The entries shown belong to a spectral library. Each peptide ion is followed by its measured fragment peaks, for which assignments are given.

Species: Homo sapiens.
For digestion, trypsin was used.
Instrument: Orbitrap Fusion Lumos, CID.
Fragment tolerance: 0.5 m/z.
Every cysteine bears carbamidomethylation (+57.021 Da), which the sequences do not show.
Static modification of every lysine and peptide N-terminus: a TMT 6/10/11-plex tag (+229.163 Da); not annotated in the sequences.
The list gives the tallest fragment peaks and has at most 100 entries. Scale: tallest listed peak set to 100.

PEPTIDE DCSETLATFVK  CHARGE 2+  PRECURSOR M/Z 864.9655
• 345.32	6 b1
• 359.26	7 y1-NH3
• 376.32	32 y1
• 393.36	8
• 475.37	11 y2
• 476.38	9
• 506.45	26
• 591.39	7
• 619.45	67
• 621.11	7
• 622.41	17 y3
• 623.47	9 y3 13C
• 690.21	7
• 693.51	14
• 696.41	6
• 717.44	5
• 718.53	57
• 721.28	32 b4
• 722.28	15 b4 13C
• 723.49	17 y4
• 724.54	20
• 746.61	7
• 748.10	7
• 750.43	6
• 765.15	9
• 769.29	10
• 780.42	6
• 786.19	5
• 794.55	24 y5
• 795.65	33
• 797.38	6
• 802.17	6
• 803.82	10
• 805.41	12
• 811.79	6
• 820.31	14
• 821.96	12
• 822.62	8
• 823.36	18
• 829.97	15
• 833.42	16
• 834.33	6
• 836.47	10
• 840.93	7
• 843.48	37
• 846.79	6
• 847.48	24
• 850.66	14
• 853.57	10
• 856.58	100
• 905.67	9
• 907.51	6
• 908.60	13
• 914.43	6
• 917.60	8 b6-H2O
• 918.48	9
• 923.79	13
• 928.05	8
• 930.51	8
• 935.46	25 b6
• 936.44	20
• 937.44	21
• 940.45	17
• 948.22	9
• 949.12	5
• 990.74	5 y7-H2O
• 1000.72	6
• 1005.45	6
• 1006.44	24 b7
• 1007.53	15 b7 13C
• 1008.71	29 y7
• 1009.76	38
• 1020.58	9
• 1026.38	7
• 1045.27	6
• 1056.68	8
• 1071.46	7
• 1090.73	7
• 1100.55	7
• 1107.49	12 b8
• 1108.55	11
• 1110.05	6
• 1138.77	6
• 1157.00	7
• 1225.76	14
• 1237.60	7 b9-NH3
• 1254.70	8 b9
• 1255.65	13
• 1353.66	10 b10
• 1354.70	22
• 1372.57	5
• 1385.73	15
• 1500.71	14
• 1557.85	8
• 1571.08	5
• 1572.01	15
• 1572.90	31
• 1573.89	18
• 1574.83	17
• 1575.90	29
Estimated confidence: 99%

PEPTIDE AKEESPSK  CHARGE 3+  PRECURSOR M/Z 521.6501
• 175.09	12
• 230.23	8
• 248.16	15
• 263.21	2
• 280.97	3
• 315.85	3
• 329.99	3
• 341.10	4
• 376.40	5 y1
• 378.10	3
• 380.13	4
• 388.24	5
• 388.98	3
• 392.81	5
• 394.53	17 b3 2+
• 402.51	11
• 403.43	3
• 425.93	3
• 430.56	4
• 443.92	11
• 445.04	6
• 446.07	6
• 447.26	3
• 450.24	3
• 458.98	38 b4 2+
• 460.06	5
• 463.41	5 y2
• 468.15	4
• 469.29	4
• 470.09	11
• 473.42	4
• 474.63	14
• 475.37	6
• 478.30	5
• 479.39	6
• 480.42	2
• 486.52	3
• 487.34	3
• 488.44	8
• 490.01	15
• 490.92	4
• 491.96	6
• 493.06	6
• 494.27	5
• 495.51	2
• 496.95	5
• 498.52	4
• 499.70	5
• 500.64	18
• 501.48	10
• 502.58	29 b5 2+
• 504.06	23
• 505.25	20
• 506.12	9
• 506.97	11
• 507.86	8
• 510.35	27
• 511.26	24
• 512.18	8
• 513.07	30
• 513.79	5
• 516.05	68 prec-H2O 3+
• 541.67	3
• 542.45	4
• 555.75	8
• 556.35	10
• 560.42	15 y3
• 561.48	6 y3 13C
• 594.37	3
• 603.49	4
• 623.73	4
• 632.20	6
• 637.23	4
• 637.86	8
• 647.45	12 y4
• 648.43	7
• 651.30	8
• 651.94	4
• 658.65	31 b2
• 659.47	9 b2 13C
• 667.63	16
• 668.44	4
• 673.20	3
• 686.75	5
• 694.86	52
• 695.54	90
• 696.72	5
• 703.63	97
• 704.66	100
• 705.44	28
• 706.12	4
• 717.61	3
• 719.67	3
• 760.36	3
• 761.47	3
• 776.46	4 y5
• 777.42	3
• 887.53	3
• 1141.45	4
• 1142.48	3
Estimated confidence: 99%

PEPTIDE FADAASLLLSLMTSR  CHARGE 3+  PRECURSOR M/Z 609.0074
• 262.17	11 y2
• 363.21	25 y3
• 376.30	4
• 387.81	3
• 433.38	7
• 434.37	3
• 444.24	21 b7-H2O 2+
• 445.03	6
• 453.21	16 b7 2+
• 453.89	4
• 476.26	12 y4-H2O
• 494.27	44 y4
• 495.25	6 y4 13C
• 496.27	3
• 509.91	93 b8 2+
• 527.95	4
• 538.47	3
• 542.07	9
• 542.99	9
• 544.20	5
• 546.36	4
• 552.34	6
• 553.35	3
• 557.47	4
• 559.55	4
• 562.63	3
• 563.52	5
• 564.51	11
• 565.72	10
• 566.50	72 b9 2+
• 570.09	3
• 571.51	5
• 572.75	4
• 573.61	4
• 575.54	6
• 576.50	3
• 577.36	3
• 578.57	4
• 580.01	4
• 581.13	7
• 585.05	3
• 586.53	4
• 587.56	8 y11-H2O 2+
• 588.44	5
• 589.37	8 y5-H2O
• 590.51	11
• 591.28	12
• 592.28	4
• 593.91	5
• 595.15	7
• 596.31	6
• 597.18	69
• 598.11	5
• 600.07	16
• 600.90	22 b10-H2O 2+
• 602.74	5
• 623.56	6
• 637.11	3
• 638.16	3
• 642.47	3
• 646.44	3
• 656.71	3
• 657.57	100 b11-H2O 2+
• 666.41	20 b11 2+
• 667.37	14
• 670.28	4
• 672.70	3
• 675.31	3
• 676.21	13
• 677.26	5
• 678.26	3
• 681.75	4
• 694.45	34 y6
• 695.53	6 y6 13C
• 696.59	3
• 698.83	5
• 705.35	3 b5
• 716.18	3
• 729.25	3
• 730.33	4
• 732.10	55 b12 2+
• 734.50	3
• 740.31	3
• 760.58	4
• 768.52	3
• 773.73	3
• 774.49	6
• 775.52	3
• 776.45	3
• 782.63	65 b13 2+
• 789.43	6
• 792.34	3
• 807.52	18 y7
• 808.54	5 y7 13C
• 817.08	18 b14-H2O 2+
• 825.64	3
• 834.20	3
• 905.54	11 b7
• 920.56	4 y8
• 1018.65	4 b8
Estimated confidence: 99%